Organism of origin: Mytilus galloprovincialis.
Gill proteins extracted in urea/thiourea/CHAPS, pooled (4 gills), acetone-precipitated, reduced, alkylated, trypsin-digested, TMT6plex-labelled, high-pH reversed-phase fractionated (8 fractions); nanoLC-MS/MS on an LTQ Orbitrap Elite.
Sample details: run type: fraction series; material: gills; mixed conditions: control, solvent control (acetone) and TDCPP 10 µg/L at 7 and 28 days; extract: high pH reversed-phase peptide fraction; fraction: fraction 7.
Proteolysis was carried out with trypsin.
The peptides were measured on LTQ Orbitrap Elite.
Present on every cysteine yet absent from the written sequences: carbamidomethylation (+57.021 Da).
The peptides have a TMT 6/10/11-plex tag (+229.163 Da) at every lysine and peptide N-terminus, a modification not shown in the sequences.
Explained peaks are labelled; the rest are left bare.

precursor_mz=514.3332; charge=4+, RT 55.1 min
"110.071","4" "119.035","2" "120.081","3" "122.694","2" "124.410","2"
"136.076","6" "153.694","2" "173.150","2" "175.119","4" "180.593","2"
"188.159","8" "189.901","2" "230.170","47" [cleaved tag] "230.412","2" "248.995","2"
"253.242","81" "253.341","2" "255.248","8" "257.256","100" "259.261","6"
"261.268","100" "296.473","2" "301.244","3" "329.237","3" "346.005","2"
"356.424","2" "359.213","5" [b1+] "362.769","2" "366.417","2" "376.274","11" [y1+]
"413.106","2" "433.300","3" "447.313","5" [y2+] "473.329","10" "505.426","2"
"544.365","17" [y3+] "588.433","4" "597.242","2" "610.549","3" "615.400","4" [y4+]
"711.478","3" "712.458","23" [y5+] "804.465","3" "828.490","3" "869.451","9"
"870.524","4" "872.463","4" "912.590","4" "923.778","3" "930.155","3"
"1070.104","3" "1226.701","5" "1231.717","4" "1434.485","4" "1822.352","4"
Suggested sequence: ETPAKKPAPAK
How sure: 90%
Chemical formula: C83[13C]16H168N18[15N]4O23 | Theoretical neutral mass: 2053.3071 Da | Error: -1.6 ppm | Intensity explained: 20% | Source protein: Protein DEK (MGAL_10B037649, A0A8B6DCF7) | Residues the ladder does not order: T2-K6